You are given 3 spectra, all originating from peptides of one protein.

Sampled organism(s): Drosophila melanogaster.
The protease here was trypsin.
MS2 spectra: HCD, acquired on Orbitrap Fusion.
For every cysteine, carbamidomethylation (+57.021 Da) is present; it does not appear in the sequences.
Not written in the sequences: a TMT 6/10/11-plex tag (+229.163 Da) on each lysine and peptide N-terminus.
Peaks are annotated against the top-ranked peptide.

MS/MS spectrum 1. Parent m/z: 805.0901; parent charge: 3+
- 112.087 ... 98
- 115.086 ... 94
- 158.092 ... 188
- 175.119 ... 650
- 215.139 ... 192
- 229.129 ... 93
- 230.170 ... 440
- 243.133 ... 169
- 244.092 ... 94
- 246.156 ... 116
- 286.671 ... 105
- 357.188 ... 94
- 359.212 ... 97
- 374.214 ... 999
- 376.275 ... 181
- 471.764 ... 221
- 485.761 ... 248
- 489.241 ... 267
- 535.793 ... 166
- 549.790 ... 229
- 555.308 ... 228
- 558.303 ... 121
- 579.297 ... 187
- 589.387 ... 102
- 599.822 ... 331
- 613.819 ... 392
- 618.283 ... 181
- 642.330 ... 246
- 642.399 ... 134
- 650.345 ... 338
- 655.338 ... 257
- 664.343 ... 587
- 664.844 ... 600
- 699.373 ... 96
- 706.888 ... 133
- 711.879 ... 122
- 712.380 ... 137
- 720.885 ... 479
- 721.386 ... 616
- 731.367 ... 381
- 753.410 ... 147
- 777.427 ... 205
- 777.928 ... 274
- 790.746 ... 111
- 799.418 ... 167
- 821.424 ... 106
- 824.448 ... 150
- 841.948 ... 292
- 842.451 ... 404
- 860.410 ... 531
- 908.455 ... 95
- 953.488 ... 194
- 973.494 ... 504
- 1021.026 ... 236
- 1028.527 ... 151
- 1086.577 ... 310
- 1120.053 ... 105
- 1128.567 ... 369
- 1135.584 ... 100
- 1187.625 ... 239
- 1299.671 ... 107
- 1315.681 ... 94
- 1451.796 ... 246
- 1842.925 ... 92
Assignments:
374.214: y3
175.119: y1
721.386: b11++ isotope
664.844: b10++ isotope
664.343: b10++
860.410: y7
973.494: y8
720.885: b11++
230.170: whole tag
842.451: b13++ isotope
613.819: b9++
731.367: y6
1086.577: y9
841.948: b13++
777.928: b12++ isotope
489.241: y4
655.338: b10-H2O++
485.761: b7++
1187.625: y10
549.790: b8++
555.308: b3-NH3
777.427: b12++
953.488: b7-NH3
215.139: int(TL)
158.092: y1-NH3
618.283: y5
243.133: int(IE)
799.418: p-NH3+++
824.448: b6-NH3
753.410: b5-NH3
712.380: b11-H2O++ isotope
711.879: b11-H2O++
246.156: y2
286.671: b3++
112.087: imm(R-NH3)
359.212: b1
1315.681: y11
357.188: y3-NH3
244.092: int(DQ)
229.129: y2-NH3
Putative IDs:
1. EGRPTAEQQTLIELEDQAR [0.99]

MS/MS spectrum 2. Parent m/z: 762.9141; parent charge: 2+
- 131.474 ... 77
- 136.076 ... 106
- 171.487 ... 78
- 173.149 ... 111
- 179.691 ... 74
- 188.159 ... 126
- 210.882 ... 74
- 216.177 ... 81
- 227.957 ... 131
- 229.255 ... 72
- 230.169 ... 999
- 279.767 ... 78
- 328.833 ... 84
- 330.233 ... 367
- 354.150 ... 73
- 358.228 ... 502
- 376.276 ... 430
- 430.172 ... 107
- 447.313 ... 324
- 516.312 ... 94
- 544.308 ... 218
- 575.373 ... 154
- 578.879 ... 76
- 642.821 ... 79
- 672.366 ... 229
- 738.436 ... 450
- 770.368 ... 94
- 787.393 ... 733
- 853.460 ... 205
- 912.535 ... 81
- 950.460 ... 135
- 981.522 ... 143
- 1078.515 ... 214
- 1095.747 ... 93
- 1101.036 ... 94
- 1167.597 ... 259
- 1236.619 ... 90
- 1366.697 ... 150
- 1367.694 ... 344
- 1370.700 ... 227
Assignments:
230.169: whole tag
787.393: b4
358.228: b1
738.436: y4
376.276: y1
330.233: a1
447.313: y2
1167.597: y7
672.366: b3
544.308: b2
1078.515: b6
853.460: y5
575.373: y3
981.522: y6
950.460: b5
430.172: int(WQD)
136.076: imm(Y)
770.368: b4-NH3
516.312: a2
Putative IDs:
1. QWQDYQAK [0.99]

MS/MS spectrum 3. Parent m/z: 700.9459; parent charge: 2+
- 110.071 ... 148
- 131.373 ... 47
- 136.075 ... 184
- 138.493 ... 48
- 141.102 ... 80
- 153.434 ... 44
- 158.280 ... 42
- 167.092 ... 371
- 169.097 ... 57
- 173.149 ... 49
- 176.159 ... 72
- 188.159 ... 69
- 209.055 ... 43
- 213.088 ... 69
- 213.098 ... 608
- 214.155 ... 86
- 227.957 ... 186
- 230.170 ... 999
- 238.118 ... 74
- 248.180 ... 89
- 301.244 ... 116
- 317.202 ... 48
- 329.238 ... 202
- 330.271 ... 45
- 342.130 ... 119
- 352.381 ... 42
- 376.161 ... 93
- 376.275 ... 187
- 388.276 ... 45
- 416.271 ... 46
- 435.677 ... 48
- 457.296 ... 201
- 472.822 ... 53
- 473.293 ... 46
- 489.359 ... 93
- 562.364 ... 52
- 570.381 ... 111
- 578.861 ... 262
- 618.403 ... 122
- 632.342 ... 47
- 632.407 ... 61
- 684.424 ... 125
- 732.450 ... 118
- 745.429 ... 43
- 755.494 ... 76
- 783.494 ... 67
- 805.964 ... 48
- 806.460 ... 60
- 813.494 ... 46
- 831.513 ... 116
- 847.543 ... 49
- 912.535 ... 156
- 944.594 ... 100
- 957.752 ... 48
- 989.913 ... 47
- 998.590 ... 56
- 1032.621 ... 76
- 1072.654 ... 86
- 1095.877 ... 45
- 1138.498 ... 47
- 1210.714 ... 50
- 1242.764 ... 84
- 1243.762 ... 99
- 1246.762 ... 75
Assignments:
230.170: whole tag
329.238: b1
457.296: b2
376.275: y1
912.535: b6
684.424: b4
618.403: y3
831.513: y5
301.244: a1
570.381: b3
944.594: y6
489.359: y2
1072.654: y7
755.494: a5
783.494: b5
Putative IDs:
1. VQLNVELK [0.99]

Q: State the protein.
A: Staphylococcal nuclease domain-containing protein 1 (Tudor-SN, Q9W0S7).

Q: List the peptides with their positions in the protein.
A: EGRPTAEQQTLIELEDQAR (140-158), QWQDYQAK (330-337), VQLNVELK (844-851).

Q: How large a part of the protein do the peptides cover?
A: Out of 926 residues, 35; that is 4%.